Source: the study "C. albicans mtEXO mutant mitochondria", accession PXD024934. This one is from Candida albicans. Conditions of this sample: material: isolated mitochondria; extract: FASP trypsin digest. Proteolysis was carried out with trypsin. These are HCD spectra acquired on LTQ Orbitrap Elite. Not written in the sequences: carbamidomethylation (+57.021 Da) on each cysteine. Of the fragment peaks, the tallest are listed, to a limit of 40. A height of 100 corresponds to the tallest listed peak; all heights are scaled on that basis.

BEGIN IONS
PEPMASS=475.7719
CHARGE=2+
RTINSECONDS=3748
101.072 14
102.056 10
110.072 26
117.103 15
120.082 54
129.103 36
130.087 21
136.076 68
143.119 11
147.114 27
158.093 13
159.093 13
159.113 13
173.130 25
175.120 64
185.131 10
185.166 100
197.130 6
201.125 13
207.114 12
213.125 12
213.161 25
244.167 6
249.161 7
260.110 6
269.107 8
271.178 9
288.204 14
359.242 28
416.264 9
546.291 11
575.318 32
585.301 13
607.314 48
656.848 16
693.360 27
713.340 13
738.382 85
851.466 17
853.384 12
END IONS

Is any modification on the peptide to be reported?
No modifications to list.

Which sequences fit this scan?
VLYTDALR
Match confidence: 0.99
Also possible: none found

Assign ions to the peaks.
ion	m/z
a2	185.166
y6	738.382
immonium Y	136.076
y1	175.120
y5	575.318
y3	359.242
b2	213.161
y7	851.466
y2	288.204
y1-NH3	158.093
AL internal	185.131
y2-NH3	271.178

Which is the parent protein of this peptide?
ATPase expression protein 2, mitochondrial (CAALFM_C306740WA, Q5ADL2), residues 574 to 581.

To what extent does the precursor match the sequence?
Referenced to the computed m/z of 475.7689, the error is +6.3 ppm.